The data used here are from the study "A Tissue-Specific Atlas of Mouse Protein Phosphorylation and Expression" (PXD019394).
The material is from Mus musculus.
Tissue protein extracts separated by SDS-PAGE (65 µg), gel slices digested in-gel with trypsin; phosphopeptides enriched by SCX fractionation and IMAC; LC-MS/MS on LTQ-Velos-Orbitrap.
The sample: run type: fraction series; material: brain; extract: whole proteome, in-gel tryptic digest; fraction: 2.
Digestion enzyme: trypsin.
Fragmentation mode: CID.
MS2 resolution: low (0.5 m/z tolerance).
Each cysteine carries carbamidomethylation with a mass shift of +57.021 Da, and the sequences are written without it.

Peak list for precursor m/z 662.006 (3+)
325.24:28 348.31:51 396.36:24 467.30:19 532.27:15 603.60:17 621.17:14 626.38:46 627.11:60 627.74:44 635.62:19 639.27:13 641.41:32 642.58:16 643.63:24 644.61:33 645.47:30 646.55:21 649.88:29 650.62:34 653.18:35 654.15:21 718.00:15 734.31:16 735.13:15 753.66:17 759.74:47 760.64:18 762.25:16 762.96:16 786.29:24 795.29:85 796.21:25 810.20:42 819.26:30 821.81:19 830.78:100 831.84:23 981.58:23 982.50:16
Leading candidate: (-17.03)-QAAAAATQTIAASQNAAISNK (prob. 90%)
PTMs: cyclisation to pyroglutamate on the N-terminus | Molecular formula: C82H138N26O31 | Calculated mass: 1983.0021 Da | Share of listed intensity explained: 45% | Cleavages seen: 7 of 20 | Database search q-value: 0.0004 | From protein: Talin-2 (Tln2, Q71LX4) | Position in protein: 927-947 | Taxon: Mus musculus | Precursor neutral mass: 1982.996 Da | Order taken from the database: Q1-A4, T7-A11, A12-N15, A17-I18, S19-K21
Fragment matches: 325.24 b4, 348.31 y3, 396.36 b5, 467.30 b6, 532.27 y5, 603.60 y6, 718.00 b16-18^2, 753.66 b17-18^2, 759.74 y15^2, 795.29 y16^2, 810.20 b18-18^2, 819.26 b18^2, 830.78 y17^2, 981.58 b11, 982.50 b11 M+1